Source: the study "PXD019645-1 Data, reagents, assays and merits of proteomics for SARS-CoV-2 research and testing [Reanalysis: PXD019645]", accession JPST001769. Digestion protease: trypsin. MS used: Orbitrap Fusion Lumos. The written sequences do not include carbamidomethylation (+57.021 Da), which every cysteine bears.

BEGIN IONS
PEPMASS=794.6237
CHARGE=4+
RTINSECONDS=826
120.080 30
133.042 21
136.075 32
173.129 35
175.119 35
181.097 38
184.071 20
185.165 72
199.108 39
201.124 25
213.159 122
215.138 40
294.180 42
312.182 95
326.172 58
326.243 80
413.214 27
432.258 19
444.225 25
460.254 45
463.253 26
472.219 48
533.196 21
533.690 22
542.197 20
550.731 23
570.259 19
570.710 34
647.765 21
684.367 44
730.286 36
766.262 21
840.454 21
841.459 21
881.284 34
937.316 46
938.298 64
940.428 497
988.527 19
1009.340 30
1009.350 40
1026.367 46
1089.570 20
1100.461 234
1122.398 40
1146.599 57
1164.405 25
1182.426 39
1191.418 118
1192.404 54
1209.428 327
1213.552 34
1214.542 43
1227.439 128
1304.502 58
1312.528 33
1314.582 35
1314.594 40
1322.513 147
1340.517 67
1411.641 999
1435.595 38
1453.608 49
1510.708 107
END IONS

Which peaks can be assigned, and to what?
133.042 -> immonium C(cam), 173.129 -> int. SL-CO, 175.119 -> y1, 181.097 -> int. PT-H2O, 185.165 -> int. LV-CO, 199.108 -> int. PT, 201.124 -> int. SL, 213.159 -> int. LV, 215.138 -> int. TL, 312.182 -> y2, 326.243 -> int. LLV, 472.219 -> int. PTLC, 533.196 -> b12-H2O^2+, 533.690 -> b12-NH3^2+, 542.197 -> b12^2+, 550.731 -> y8^2+, 570.259 -> y4, 570.710 -> b13^2+, 730.286 -> y5, 766.262 -> b8-NH3, 881.284 -> b9-NH3, 937.316 -> b10-H2O, 938.298 -> b10-NH3, 940.428 -> y7, 1009.340 -> b11-NH3, 1026.367 -> b11, 1100.461 -> y8, 1122.398 -> b13-H2O, 1209.428 -> b14-H2O, 1213.552 -> y9, 1227.439 -> b14, 1312.528 -> a15, 1314.594 -> y10, 1322.513 -> b15-H2O, 1340.517 -> b15, 1411.641 -> y11, 1435.595 -> b16-H2O, 1453.608 -> b16, 1510.708 -> y12

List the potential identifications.
QGGAHCGDDGAGGSLLVLVPTLCPLCEEHR 0.99

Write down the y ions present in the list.
y1, y2, y4, y5, y7, y8, y9, y10, y11 and y12.

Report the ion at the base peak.
At m/z 1411.641 the ion is y11, which denotes the last 11 residues (PTLCPLCEEHR), charge 1+.

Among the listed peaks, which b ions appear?
b11, b12, b13, b14, b15 and b16.

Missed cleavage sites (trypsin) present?
None.